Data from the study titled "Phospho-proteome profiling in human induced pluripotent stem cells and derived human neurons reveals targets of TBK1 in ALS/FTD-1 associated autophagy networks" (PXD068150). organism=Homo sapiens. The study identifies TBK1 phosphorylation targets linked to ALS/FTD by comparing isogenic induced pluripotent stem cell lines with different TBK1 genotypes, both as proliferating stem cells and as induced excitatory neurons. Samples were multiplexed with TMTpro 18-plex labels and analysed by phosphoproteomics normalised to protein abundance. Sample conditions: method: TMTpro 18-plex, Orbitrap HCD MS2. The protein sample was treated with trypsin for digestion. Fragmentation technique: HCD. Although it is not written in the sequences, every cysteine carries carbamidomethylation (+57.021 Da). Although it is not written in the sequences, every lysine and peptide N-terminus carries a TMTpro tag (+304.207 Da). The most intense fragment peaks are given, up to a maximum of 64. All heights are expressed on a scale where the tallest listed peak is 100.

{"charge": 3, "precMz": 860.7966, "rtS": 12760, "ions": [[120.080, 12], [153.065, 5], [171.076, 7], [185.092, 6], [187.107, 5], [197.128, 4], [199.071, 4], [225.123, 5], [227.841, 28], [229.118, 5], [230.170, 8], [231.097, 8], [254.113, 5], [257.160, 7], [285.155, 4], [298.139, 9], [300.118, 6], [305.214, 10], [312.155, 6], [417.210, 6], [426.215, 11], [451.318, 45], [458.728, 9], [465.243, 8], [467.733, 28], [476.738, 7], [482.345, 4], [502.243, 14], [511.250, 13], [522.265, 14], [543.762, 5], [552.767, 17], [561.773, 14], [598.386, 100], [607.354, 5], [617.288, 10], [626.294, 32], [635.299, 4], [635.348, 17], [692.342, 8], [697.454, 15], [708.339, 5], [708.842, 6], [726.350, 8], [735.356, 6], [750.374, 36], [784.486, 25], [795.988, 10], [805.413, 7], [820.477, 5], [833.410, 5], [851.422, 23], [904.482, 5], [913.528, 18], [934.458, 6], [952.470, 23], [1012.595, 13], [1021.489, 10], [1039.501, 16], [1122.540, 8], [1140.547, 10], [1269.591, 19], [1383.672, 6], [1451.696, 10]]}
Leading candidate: CGLDTTSTELSVVESVFK
ID confidence: 99%
Other possibilities: n/a
Molecular formula: C100[13C]14H188N22[15N]4O38S
Theoretical neutral mass: 2579.3650 Da
Precursor error: +1.2 ppm
Cleavages seen: 15 of 17
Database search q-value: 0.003
Organism: Homo sapiens
Observed mass: 2579.368 Da
Stretches of unproven order: L10-V12
Explained peaks: 598.386 is y2, 451.318 is y1, 750.374 is b4, 784.486 is y4, 851.422 is b5, 952.470 is b6, 1269.591 is b9, 913.528 is y5, 635.348 is b3, 1039.501 is b7, 697.454 is y3, 522.265 is b2, 1012.595 is y6, 120.080 is immonium F, 1021.489 is b7-H2O, 305.214 is whole tag, 1140.547 is b8, 1451.696 is b11-H2O, 231.097 is internal-TE, 1122.540 is b8-H2O, 465.243 is b1, 934.458 is b6-H2O, 187.107 is internal-SV, 229.118 is internal-LD, 833.410 is b5-H2O, 607.354 is a3